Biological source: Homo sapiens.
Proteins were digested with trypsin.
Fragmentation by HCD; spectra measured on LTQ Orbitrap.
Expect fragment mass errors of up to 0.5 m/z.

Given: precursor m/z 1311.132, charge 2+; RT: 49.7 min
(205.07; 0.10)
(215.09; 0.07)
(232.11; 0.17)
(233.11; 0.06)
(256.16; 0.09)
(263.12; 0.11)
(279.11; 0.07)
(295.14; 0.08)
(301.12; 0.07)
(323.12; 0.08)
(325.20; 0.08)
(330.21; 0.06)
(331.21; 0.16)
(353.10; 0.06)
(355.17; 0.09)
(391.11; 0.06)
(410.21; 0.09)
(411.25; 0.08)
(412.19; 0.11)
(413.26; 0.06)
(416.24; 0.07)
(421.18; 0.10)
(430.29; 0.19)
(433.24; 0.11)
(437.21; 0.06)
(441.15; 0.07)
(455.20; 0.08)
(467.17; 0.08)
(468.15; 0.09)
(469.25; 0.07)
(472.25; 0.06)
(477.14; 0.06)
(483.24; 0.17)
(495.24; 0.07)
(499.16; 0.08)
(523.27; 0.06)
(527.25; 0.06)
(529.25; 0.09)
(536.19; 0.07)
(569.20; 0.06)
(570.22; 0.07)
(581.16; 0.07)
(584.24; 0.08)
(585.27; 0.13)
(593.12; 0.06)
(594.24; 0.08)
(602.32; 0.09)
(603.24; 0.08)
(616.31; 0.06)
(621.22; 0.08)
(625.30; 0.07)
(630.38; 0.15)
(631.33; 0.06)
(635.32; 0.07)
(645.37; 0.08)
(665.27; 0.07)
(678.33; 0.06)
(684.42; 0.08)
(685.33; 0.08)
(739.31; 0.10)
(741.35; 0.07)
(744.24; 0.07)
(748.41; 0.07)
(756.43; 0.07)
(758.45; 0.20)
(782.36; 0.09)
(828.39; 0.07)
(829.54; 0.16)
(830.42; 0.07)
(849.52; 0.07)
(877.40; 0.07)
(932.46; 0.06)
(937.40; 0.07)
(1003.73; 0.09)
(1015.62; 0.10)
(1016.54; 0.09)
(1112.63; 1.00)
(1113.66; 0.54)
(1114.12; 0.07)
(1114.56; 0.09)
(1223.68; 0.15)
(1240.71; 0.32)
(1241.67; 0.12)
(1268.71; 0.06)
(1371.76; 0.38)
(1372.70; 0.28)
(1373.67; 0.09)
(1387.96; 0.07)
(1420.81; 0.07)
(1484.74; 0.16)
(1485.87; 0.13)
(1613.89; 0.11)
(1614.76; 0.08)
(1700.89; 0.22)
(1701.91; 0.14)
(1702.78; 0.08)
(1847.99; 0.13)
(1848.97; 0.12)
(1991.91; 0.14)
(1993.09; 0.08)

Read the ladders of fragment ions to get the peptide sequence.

The precursor sits at m/z 1311.132 with charge 2+, so the neutral mass is 2620.249 Da.

y series (read from the C-terminus; start 19.018, water plus a proton):
y2 232.11: +213.09 = a gap that could be G + R, or N + V
y3 331.21: +99.10 = V
y4 430.29: +99.08 = V
y5 529.25: +98.96 = V
y6 630.38: +101.13 = T
y7 758.45: +128.07 = K/Q
y8 829.54: +71.09 = A
y9 1015.62: +186.08 = W
y10 1112.63: +97.01 = P
y11 1240.71: +128.08 = K/Q
y12 1371.76: +131.05 = M
y13 1484.74: +112.98 = L/I
y14 1613.89: +129.15 = E
y15 1700.89: +87.00 = S
y16 1847.99: +147.10 = F
Step from the last y ion to MH+: 773.27 = unidentified residues

b-ion ladder, read starting at the N-terminus, from a single proton (1.007):
b2 205.07: +204.06 = a gap that could be C + T, or F + G, or G + M(+15.99)
b4 467.17: +262.10 = a gap that could be D + F, or D + M(+15.99), or M + M, or V + Y
b 1991.91: +1524.74 = unidentified residues

Given the precursor mass, the b ion at 467.17 and the y ion at 1847.99 break bonds that are 307.10 apart: unidentified residues

Sequence with mass gaps: <204.06><262.10><307.10>FSELM(K/Q)PWA(K/Q)TVVV<213.09>. L stands for leucine or isoleucine, which have the same mass.

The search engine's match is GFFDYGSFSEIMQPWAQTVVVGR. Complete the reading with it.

204.06 Da is GF, whose residues add up to 204.090.
262.10 Da is FD, whose residues add up to 262.095.
307.10 Da is YGS, whose residues add up to 307.117.
213.09 Da is GR, whose residues add up to 213.123.
Its calculated mass is 2620.242 Da, and the precursor gives 2620.249.

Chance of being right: 99%
Assigned peaks:
205.07,b(2)+
215.09,y(2)-NH3+
232.11,y(2)+
331.21,y(3)+
412.19,y(4)-H2O+
430.29,y(4)+
467.17,b(4)+
529.25,y(5)+
602.32,a(5)+
630.38,y(6)+
631.33,y(6)+ iso1
741.35,y(7)-NH3+
756.43,b(7)-H2O+
758.45,y(7)+
829.54,y(8)+
830.42,y(8)+ iso1
1015.62,y(9)+
1112.63,y(10)+
1113.66,y(10)+ iso1
1223.68,y(11)-NH3+
1240.71,y(11)+
1241.67,y(11)+ iso1
1371.76,y(12)+
1372.70,y(12)+ iso1
1484.74,y(13)+
1485.87,y(13)+ iso1
1613.89,y(14)+
1614.76,y(14)+ iso1
1700.89,y(15)+
1701.91,y(15)+ iso1
1847.99,y(16)+
1848.97,y(16)+ iso1
1991.91,b(17)+
1993.09,b(17)+ iso1